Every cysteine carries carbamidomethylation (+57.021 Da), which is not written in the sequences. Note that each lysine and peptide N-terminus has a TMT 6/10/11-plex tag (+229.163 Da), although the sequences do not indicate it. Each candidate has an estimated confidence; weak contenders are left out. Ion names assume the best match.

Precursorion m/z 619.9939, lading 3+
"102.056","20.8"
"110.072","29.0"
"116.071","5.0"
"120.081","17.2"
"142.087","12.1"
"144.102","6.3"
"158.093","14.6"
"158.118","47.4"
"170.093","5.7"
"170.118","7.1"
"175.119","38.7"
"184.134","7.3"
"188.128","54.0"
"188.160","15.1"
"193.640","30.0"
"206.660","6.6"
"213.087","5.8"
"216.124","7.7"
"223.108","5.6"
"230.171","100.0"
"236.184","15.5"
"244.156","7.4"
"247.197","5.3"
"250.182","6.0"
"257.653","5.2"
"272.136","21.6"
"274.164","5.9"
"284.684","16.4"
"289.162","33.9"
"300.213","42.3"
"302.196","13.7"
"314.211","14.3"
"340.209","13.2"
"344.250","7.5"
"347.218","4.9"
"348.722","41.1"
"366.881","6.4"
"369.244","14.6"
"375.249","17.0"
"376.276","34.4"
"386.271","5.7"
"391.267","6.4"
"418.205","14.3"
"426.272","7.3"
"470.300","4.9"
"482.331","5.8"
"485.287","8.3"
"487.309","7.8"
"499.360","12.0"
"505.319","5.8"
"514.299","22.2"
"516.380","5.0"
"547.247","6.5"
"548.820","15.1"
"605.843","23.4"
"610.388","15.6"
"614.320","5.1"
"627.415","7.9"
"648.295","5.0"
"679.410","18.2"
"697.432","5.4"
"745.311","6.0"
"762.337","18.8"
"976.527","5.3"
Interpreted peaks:
102.056: E immonium
158.093: y1-NH3
175.119: y1
193.640: b1^2
230.171: intact tag
250.182: b2^2
272.136: y2-NH3
289.162: y2
314.211: b3^2
340.209: b4-NH3^2
348.722: b4^2
386.271: b1
418.205: y3
482.331: b2-NH3
499.360: b2
547.247: y4
548.820: b8^2
605.843: b9^2
610.388: b3-NH3
614.320: precursor-NH3^3
627.415: b3
648.295: y5
679.410: b4-NH3
745.311: y6-NH3
762.337: y6
Top hit: RLQS(-h2o)IGTENTEENR
Assignment confidence: 90%
Could also be: none close
Modified residues: dehydration on S4 | Molecular formula: C73[13C]4H129N24[15N]O28 | Calculated mass: 1856.9543 Da | Intensity explained: 49% | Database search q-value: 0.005 | Precursor neutral mass: 1856.960 Da

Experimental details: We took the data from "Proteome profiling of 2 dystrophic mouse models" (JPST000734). Material from Mus musculus was analysed. Conditions of this sample: strain: C57BL/6 background; material: tibialis anterior muscle; health: mixed: healthy and Duchenne muscular dystrophy models; time: 16 weeks of age; multiplexed genotypes: wild type, mdx, mdx52 (3 mice each); fraction: IEF fraction 71. The digesting enzyme was trypsin. Spectra were acquired by HCD fragmentation; the instrument was Q Exactive.